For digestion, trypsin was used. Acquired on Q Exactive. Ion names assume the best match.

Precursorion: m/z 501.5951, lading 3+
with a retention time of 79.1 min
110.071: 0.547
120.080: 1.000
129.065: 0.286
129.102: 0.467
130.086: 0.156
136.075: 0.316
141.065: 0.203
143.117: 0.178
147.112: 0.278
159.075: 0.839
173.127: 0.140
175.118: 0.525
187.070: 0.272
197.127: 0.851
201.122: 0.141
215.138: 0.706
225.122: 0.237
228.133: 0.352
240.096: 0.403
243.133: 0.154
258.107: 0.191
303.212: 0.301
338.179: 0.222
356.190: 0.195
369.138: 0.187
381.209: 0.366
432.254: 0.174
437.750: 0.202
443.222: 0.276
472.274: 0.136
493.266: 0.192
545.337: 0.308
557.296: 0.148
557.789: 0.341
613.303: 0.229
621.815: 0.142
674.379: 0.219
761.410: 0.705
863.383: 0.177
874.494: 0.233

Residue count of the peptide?
The peptide has 12 residues.

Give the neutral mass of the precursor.
Mass (neutral) 1501.763 Da, computed as (m/z − 1.00728) × 3.

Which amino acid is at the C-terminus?
Residue: arginine (R).

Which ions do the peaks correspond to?
- 175.118: y1
- 303.212: y2
- 432.254: y3
- 545.337: y4
- 674.379: y5
- 761.410: y6
- 381.209: y6^2
- 874.494: y7
- 437.750: y7^2
- 243.133: b2
- 493.266: y8-H2O^2
- 557.296: y9-H2O^2
- 557.789: y9-NH3^2
- 621.815: y10-H2O^2
- 225.122: b2-H2O
- 215.138: a2

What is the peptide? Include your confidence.
  ELEQEISELEKR: firm

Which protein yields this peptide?
Uncharacterized protein (A0A671U438), residues 234 to 245; it is shared, with other genes numbering 45.

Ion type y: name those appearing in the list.
y1, y2, y3, y4, y5, y6 and y7.